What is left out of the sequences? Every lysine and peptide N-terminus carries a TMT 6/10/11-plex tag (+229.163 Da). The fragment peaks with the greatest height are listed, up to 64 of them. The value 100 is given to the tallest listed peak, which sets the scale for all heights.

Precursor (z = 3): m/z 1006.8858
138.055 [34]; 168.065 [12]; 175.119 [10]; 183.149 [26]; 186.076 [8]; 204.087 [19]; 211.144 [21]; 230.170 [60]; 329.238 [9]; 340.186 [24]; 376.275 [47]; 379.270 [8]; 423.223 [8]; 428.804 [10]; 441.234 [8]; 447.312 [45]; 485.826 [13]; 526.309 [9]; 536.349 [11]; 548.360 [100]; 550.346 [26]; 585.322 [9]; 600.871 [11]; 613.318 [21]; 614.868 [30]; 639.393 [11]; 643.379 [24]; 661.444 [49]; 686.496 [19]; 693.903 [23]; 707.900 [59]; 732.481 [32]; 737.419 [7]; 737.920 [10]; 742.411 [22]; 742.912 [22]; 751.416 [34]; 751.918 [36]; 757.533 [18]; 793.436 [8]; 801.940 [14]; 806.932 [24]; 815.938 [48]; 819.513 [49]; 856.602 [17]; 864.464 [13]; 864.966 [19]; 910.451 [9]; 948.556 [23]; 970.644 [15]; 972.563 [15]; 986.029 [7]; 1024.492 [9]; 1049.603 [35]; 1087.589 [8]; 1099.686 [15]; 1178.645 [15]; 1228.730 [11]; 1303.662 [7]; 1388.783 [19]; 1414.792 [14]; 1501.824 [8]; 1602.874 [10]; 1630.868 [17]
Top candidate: VKAVNEEGESEPLETESAITAK
Confidence: secure, 99%
Formula: C122[13C]12H223N28[15N]3O46
Matched intensity: 80%
Backbone bonds with an ion: 21 of 21
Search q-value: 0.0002
From protein: Bent, isoform F (bt, D1YSG0)
Location: 3371-3392
Taxon: Drosophila melanogaster
Order not shown by the fragments: none
Peak labels:
- 183.149: int. PL-CO
- 211.144: int. PL
- 230.170: tag ion
- 329.238: b1
- 340.186: int. EPL
- 376.275: y1
- 379.270: b3++
- 428.804: b4++
- 441.234: int. PLET
- 447.312: y2
- 485.826: b5++
- 548.360: y3
- 550.346: b6++
- 614.868: b7++
- 643.379: b8++
- 661.444: y4
- 686.496: b2
- 707.900: b9++
- 732.481: y5
- 742.411: b10-H2O++
- 742.912: b10-H2O++ iso1
- 751.416: b10++
- 751.918: b10++ iso1
- 757.533: b3
- 806.932: b11-H2O++
- 815.938: b11++
- 819.513: y6
- 856.602: b4
- 864.464: b12++
- 864.966: b12++ iso1
- 948.556: y7
- 970.644: b5
- 1049.603: y8
- 1099.686: b6
- 1178.645: y9
- 1228.730: b7
- 1388.783: y11
- 1414.792: b9
- 1501.824: b10
- 1602.874: a11
- 1630.868: b11

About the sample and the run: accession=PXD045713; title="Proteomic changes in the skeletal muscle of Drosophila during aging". The biological source of the sample is Drosophila melanogaster. The study asks how the skeletal muscle proteome of Drosophila changes with age, as part of work on the ubiquitin-conjugating enzyme UBE2D/eff in proteostasis. Thoraces from young (1-week) and old (8-week) male w1118 flies (5 biological replicates each) were TMT-labelled, pooled and fractionated, so every run holds all samples. Recorded for this sample: run type: fraction series; strain: w1118; material: thorax (skeletal muscle), male; mixed conditions: age 1 week and 8 weeks; fraction: 10. The protease here was trypsin. Instrument: Orbitrap Fusion (fragmentation by HCD).